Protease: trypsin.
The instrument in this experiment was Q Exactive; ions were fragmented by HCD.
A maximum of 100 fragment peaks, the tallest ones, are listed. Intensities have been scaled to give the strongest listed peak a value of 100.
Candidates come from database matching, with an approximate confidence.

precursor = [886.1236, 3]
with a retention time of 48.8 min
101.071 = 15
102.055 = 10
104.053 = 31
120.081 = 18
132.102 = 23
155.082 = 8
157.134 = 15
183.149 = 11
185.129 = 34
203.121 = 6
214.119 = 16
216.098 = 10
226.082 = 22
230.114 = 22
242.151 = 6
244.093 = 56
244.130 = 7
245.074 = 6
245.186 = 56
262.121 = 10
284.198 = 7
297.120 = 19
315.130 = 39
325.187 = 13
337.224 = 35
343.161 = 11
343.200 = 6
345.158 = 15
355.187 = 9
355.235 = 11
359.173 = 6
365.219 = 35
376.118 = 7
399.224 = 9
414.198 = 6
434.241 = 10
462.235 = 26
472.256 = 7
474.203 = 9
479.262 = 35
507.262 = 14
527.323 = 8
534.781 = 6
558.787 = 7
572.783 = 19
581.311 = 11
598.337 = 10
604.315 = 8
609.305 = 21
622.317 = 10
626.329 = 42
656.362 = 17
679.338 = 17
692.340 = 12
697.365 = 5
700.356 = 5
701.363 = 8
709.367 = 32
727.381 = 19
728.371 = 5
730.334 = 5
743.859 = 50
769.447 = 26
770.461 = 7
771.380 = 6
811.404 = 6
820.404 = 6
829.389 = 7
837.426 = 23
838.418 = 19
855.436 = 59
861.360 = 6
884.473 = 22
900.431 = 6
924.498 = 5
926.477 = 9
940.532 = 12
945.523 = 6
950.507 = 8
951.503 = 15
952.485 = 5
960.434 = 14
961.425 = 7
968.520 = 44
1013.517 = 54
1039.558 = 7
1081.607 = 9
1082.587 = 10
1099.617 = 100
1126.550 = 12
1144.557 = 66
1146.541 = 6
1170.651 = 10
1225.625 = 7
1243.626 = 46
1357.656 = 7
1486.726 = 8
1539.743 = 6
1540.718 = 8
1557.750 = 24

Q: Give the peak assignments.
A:
- immonium Q, 101.071
- immonium E, 102.055
- immonium M, 104.053
- immonium F, 120.081
- y1, 132.102
- PG internal, 155.082
- a2, 157.134
- b2, 185.129
- VN internal, 214.119
- NE-CO internal, 216.098
- NE-H2O internal, 226.082
- TQ internal, 230.114
- QL internal, 242.151
- NE internal, 244.093
- DK internal, 244.130
- y2, 245.186
- NF internal, 262.121
- b3, 284.198
- NEA-H2O internal, 297.120
- NEA internal, 315.130
- PIN internal, 325.187
- VNE internal, 343.161
- VDK internal, 343.200
- MVN internal, 345.158
- y3-H2O, 355.235
- PGPI internal, 365.219
- DEM internal, 376.118
- b4, 399.224
- VNEA internal, 414.198
- PINF internal, 472.256
- EMVN internal, 474.203
- PGPIN internal, 479.262
- b9 2+, 507.262
- b5, 527.323
- b10 2+, 572.783
- b11 2+, 622.317
- PGPINF internal, 626.329
- b6, 656.362
- b12 2+, 679.338
- PINFTQ internal, 701.363
- b13 2+, 743.859
- b7, 769.447
- b8, 884.473
- b18-H2O 2+, 952.485
- b9, 1013.517
- y10-H2O, 1081.607
- y10-NH3, 1082.587
- y10, 1099.617
- b10-H2O, 1126.550
- b10, 1144.557
- y11, 1170.651
- b11-H2O, 1225.625
- b11, 1243.626
- b14-H2O, 1539.743
- b14-NH3, 1540.718
- b14, 1557.750

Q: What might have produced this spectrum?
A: LAVDKELDEMVNEAPGPINFTQLL, very strong